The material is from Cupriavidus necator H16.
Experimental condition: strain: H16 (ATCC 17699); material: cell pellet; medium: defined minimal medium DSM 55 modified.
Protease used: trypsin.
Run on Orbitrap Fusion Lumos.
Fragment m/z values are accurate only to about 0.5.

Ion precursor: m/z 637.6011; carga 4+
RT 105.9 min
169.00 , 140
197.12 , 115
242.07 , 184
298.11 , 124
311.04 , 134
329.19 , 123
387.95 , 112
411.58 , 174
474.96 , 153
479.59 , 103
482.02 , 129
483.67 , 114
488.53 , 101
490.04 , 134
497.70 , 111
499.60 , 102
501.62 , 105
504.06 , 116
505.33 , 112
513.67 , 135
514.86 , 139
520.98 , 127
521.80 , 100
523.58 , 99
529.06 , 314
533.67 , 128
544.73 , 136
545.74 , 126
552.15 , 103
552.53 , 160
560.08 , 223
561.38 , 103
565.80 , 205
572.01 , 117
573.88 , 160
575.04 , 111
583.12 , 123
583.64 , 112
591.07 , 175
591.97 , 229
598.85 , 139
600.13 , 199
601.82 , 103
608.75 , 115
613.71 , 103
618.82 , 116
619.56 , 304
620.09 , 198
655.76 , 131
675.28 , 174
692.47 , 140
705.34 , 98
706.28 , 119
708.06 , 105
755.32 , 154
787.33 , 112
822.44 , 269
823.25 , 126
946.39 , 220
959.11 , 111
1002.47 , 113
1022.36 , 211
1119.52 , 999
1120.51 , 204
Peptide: KLYADKLAAQNLVPAEFGDEKVK, probability 99%
Molecular formula: C116H187N29O35 | Mass error: +0.3 ppm | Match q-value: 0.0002 | Observed mass: 2546.375 Da
Fragment assignments:
169.00 , 140 <?>
197.12 , 115 <?>
242.07 , 184 <b2+>
298.11 , 124 <?>
311.04 , 134 <?>
329.19 , 123 <?>
387.95 , 112 <?>
411.58 , 174 <?>
474.96 , 153 <?>
479.59 , 103 <?>
482.02 , 129 <?>
483.67 , 114 <?>
488.53 , 101 <?>
490.04 , 134 <?>
497.70 , 111 <?>
499.60 , 102 <?>
501.62 , 105 <?>
504.06 , 116 <?>
505.33 , 112 <?>
513.67 , 135 <?>
514.86 , 139 <?>
520.98 , 127 <?>
521.80 , 100 <?>
523.58 , 99 <?>
529.06 , 314 <?>
533.67 , 128 <?>
544.73 , 136 <?>
545.74 , 126 <?>
552.15 , 103 <?>
552.53 , 160 <?>
560.08 , 223 <?>
561.38 , 103 <?>
565.80 , 205 <?>
572.01 , 117 <?>
573.88 , 160 <?>
575.04 , 111 <?>
583.12 , 123 <?>
583.64 , 112 <?>
591.07 , 175 <b5+>
591.97 , 229 <?>
598.85 , 139 <?>
600.13 , 199 <?>
601.82 , 103 <?>
608.75 , 115 <b11++>
613.71 , 103 <?>
618.82 , 116 <?>
619.56 , 304 <?>
620.09 , 198 <?>
655.76 , 131 <?>
675.28 , 174 <y6+>
692.47 , 140 <?>
705.34 , 98 <?>
706.28 , 119 <?>
708.06 , 105 <?>
755.32 , 154 <?>
787.33 , 112 <y14++>
822.44 , 269 <y7+>
823.25 , 126 <y7+ M+1>
946.39 , 220 <?>
959.11 , 111 <?>
1002.47 , 113 <?>
1022.36 , 211 <y9+>
1119.52 , 999 <y10+>
1120.51 , 204 <y10+ M+1>